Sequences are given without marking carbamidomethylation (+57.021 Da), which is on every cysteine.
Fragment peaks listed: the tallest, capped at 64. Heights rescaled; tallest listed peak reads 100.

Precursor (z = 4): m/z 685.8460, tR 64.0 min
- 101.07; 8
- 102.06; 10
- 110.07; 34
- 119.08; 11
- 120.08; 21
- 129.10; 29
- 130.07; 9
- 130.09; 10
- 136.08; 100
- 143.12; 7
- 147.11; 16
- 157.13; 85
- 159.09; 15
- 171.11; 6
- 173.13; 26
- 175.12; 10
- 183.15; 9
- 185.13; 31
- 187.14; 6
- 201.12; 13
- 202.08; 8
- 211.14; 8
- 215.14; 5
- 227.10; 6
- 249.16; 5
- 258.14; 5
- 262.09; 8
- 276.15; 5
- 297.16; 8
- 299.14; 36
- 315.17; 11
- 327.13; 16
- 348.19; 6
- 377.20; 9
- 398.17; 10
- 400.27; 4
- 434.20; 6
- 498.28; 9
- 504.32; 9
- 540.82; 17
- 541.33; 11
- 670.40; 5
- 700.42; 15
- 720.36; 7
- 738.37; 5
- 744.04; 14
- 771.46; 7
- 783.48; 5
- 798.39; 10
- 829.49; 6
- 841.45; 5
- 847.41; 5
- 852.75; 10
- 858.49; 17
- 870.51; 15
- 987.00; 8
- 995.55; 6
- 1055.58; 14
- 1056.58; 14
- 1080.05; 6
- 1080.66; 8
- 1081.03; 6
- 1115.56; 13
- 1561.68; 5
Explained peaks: 102.06 = immonium E | 110.07 = immonium H | 129.10 = y1-18 | 130.09 = y1-17 | 136.08 = immonium Y | 147.11 = y1 | 157.13 = a2 | 159.09 = immonium W | 183.15 = int(PL-28) | 185.13 = b2 | 187.14 = int(TL-28) | 211.14 = int(PL) | 215.14 = int(TL) | 258.14 = y2-18 | 276.15 = y2 | 299.14 = int(YY-28) | 327.13 = int(YY) | 348.19 = b3 | 377.20 = y3 | 398.17 = int(YYA) | 498.28 = y9(2+) | 700.42 = y6 | 720.36 = y18(3+) | 744.04 = y19(3+) | 771.46 = y7 | 798.39 = y20(3+) | 852.75 = y21(3+) | 858.49 = y8 | 987.00 = y17(2+) | 995.55 = y9 | 1080.05 = y18(2+) | 1115.56 = y19(2+) | 1561.68 = b12
Peptide candidates:
1) AIYYAWYEERDTLAHSAPLLTEK (prob. 0.99)
Mass error: +0.2 ppm
Explained intensity: 66%
Protein: Cilia- and flagella-associated protein 251 (CFAP251, Q8TBY9)
Location: 418-440
Species: Homo sapiens
Order not shown by the fragments: A1-I2, Y7-T12, L13-A14, P18-L20

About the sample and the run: The material is from Homo sapiens. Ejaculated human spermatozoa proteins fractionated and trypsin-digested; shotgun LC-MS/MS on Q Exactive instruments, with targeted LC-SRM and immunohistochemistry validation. Sample details: material: ejaculated spermatozoa. The protease here was trypsin. Fragmentation was done with HCD.